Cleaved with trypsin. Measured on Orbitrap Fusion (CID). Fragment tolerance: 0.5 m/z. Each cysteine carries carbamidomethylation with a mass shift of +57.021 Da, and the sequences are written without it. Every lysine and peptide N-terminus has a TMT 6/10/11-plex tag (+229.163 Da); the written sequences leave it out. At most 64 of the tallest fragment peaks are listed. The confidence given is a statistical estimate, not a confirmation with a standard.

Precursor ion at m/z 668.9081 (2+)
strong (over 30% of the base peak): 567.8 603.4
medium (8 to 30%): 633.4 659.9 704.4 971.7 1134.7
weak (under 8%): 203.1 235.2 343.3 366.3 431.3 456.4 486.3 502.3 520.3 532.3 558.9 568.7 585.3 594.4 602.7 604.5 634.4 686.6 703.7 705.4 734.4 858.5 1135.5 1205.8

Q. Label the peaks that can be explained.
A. 203.1 y2 +AL | 366.3 y3 +Y | 633.4 y6 +PGL | 734.4 y7 +T | 456.4 b2 +LL | 603.4 b3 +F | 704.4 b4 +T | 858.5 b6 +PG | 971.7 b7 +L | 1134.7 b8 +Y | 686.6 b4-18 | 659.9 precursor-18^2 | 604.5 b3 isotope | 634.4 y6 isotope | 705.4 b4 isotope

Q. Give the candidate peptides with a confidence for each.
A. LLFTPGLYAL (prob. 99%)

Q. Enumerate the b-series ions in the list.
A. b2, b3, b4, b6, b7 and b8.

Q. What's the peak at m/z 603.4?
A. Peak m/z 603.4 -> b3: the first 3 residues (LLF), charge 1+.

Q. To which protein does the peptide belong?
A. Uncharacterized protein (PAPYR_8494, A0ABQ8UAJ0), residues 135 to 144.